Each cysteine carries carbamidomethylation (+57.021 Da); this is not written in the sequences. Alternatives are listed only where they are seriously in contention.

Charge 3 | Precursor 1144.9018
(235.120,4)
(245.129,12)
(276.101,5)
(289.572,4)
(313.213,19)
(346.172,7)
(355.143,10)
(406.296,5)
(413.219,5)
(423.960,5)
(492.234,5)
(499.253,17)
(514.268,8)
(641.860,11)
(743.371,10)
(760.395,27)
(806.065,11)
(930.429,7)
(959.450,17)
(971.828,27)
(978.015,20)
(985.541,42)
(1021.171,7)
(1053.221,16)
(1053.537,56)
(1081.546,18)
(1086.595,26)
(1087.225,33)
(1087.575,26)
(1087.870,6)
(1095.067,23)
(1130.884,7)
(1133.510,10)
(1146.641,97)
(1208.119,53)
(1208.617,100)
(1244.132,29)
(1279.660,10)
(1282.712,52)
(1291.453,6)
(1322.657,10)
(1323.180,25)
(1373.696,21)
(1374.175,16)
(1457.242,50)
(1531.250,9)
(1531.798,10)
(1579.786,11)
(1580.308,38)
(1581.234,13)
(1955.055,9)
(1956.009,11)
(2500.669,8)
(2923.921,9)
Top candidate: [Carbamyl]-MTPFPATSAAPEPHPSTSTAQPVTPKPTSQATR
Assignment confidence: strong, 90%
Modified residues: carbamylation on the N-terminus | Calculated monoisotopic mass: 3431.6780 Da | Precursor mass error: +1.6 ppm | Protein match: Mediator of DNA damage checkpoint protein 1 (MDC1, Q14676) | Species: Homo sapiens | Precursor neutral mass: 3431.684 Da
Peaks accounted for: 760.395 (y7), 985.541 (y9), 1086.595 (y10), 1282.712 (y12), 641.860 (y12 2+), 978.015 (y19 2+), 1095.067 (y21 2+), 1208.119 (y23 2+), 1322.657 (y26 2+), 1457.242 (y29 2+), 276.101 (b2), 743.371 (y7-NH3), 355.143 (b3-H2O), 413.219 (internal-PFPA), 499.253 (internal-PATSAA), 514.268 (internal-PFPAT), 1208.617 (y23 2+ isotope)

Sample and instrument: Organism of origin: Homo sapiens. For digestion, trypsin was used. Precursor fragmentation: HCD.